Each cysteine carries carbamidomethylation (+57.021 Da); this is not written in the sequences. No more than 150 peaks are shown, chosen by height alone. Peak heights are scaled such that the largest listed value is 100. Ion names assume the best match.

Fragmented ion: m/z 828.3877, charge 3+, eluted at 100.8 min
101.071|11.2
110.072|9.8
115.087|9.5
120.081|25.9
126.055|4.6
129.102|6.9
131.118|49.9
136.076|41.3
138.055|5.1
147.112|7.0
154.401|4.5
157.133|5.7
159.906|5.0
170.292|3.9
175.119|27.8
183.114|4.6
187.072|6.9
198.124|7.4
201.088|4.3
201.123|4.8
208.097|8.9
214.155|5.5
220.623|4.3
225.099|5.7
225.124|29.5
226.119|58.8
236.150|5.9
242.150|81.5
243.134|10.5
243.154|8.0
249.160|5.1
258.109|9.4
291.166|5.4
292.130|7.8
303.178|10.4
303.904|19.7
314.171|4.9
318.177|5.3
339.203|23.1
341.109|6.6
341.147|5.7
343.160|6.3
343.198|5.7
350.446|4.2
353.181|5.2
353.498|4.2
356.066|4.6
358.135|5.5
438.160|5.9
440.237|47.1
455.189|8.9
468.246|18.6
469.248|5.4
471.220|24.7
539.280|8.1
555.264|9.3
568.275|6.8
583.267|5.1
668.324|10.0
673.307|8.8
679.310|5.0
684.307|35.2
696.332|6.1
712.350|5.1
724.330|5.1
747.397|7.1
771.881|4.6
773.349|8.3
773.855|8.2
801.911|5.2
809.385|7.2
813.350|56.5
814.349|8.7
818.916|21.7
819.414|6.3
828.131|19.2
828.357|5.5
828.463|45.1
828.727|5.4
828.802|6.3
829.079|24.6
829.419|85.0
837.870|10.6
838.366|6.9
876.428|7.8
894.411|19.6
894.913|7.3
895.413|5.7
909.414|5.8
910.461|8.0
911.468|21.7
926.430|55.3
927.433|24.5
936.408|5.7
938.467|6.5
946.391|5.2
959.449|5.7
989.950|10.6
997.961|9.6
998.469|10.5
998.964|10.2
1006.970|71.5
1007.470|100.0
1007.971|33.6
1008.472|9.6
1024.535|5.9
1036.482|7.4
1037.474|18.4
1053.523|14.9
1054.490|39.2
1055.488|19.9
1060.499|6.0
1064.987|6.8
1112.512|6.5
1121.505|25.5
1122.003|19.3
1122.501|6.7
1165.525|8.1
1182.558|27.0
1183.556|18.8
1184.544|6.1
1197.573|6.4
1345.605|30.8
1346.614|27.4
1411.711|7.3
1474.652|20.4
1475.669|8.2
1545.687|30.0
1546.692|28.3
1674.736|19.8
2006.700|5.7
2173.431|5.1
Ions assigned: [(175.119, "y1"), (303.178, "y2"), (440.237, "y3"), (220.623, "y3^2"), (555.264, "y4"), (684.307, "y5"), (813.350, "y6"), (926.430, "y7"), (1054.490, "y8"), (1182.558, "y9"), (1345.605, "y10"), (673.307, "y10^2"), (1474.652, "y11"), (1545.687, "y12"), (773.349, "y12^2"), (1674.736, "y13"), (837.870, "y13^2"), (894.411, "y14^2"), (1006.970, "y16^2"), (1121.505, "y18^2"), (242.150, "b2"), (471.220, "b4"), (568.275, "b5"), (696.332, "b6"), (938.467, "b8"), (909.414, "y7-NH3"), (1036.482, "y8-H2O"), (1037.474, "y8-NH3"), (1165.525, "y9-NH3"), (583.267, "y9-NH3^2"), (997.961, "y16-H2O^2"), (225.124, "b2-NH3"), (679.310, "b6-NH3"), (214.155, "a2"), (910.461, "a8"), (198.124, "internal PQ-CO"), (201.088, "internal EA"), (226.119, "internal PQ"), (243.134, "internal LE"), (292.130, "internal YQ"), (314.171, "internal LEA"), (339.203, "internal PQL"), (341.147, "internal DPQ"), (358.135, "internal QND"), (455.189, "internal QNDP"), (468.246, "internal PQLE"), (539.280, "internal PQLEA"), (668.324, "internal PQLEAE"), (101.071, "imm. Q"), (110.072, "imm. H"), (136.076, "imm. Y"), (243.154, "b2 13C"), (469.248, "internal PQLE 13C"), (773.855, "y12^2 13C"), (814.349, "y6 13C"), (838.366, "y13^2 13C"), (894.913, "y14^2 13C"), (895.413, "y14^2 13C2"), (927.433, "y7 13C"), (998.469, "y16-H2O^2 13C"), (998.964, "y16-H2O^2 13C2"), (1007.470, "y16^2 13C"), (1007.971, "y16^2 13C2"), (1008.472, "y16^2 13C3"), (1055.488, "y8 13C"), (1122.003, "y18^2 13C"), (1122.501, "y18^2 13C2"), (1183.556, "y9 13C"), (1346.614, "y10 13C"), (1546.692, "y12 13C")]
Top hit: LQNDPQLEAEYQQLQ(+0.98)EDHQR [very strong]
Mods: deamidation on Q15
Formula: C104H159N31O40
Calculated mass: 2482.1361 Da
Share of listed intensity explained: 68%
Taxon: Homo sapiens

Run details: Taxonomy: Homo sapiens. Recorded for this sample: material: stimulated saliva; extract: LysC and trypsin digest; method: nano-LC C18 reversed phase, Q Exactive HF, top12 DDA HCD. The peptides result from digestion with trypsin. The experiment used HCD for fragmentation.